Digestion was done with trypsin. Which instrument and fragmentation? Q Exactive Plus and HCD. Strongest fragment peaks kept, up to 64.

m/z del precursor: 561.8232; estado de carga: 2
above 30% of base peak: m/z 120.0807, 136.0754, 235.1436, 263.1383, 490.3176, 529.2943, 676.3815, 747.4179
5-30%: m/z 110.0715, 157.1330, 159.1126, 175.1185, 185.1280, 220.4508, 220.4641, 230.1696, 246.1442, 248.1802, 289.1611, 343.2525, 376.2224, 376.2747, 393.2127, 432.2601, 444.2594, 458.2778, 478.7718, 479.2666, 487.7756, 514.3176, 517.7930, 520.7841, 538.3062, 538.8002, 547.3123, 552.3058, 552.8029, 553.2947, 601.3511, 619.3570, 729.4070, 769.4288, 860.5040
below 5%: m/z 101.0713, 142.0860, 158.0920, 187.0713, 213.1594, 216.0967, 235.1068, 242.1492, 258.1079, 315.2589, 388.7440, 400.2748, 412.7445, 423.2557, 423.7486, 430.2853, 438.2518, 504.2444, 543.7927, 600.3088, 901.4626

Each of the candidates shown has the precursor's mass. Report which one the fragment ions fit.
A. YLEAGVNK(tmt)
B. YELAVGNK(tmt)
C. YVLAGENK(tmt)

C

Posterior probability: 0.99
Identified fragments: immonium Y 136.0754 | internal-LA-CO 157.1330 | internal-LA 185.1280 | internal-GE 187.0713 | internal-VL 213.1594 | whole tag 230.1696 | a2 235.1436 | internal-LAG 242.1492 | internal-AGE 258.1079 | b2 263.1383 | b3 376.2224 | y1 376.2747 | y2 490.3176 | y3-H2O 601.3511 | y3 619.3570 | y4 676.3815 | y5-H2O 729.4070 | y5 747.4179 | y6 860.5040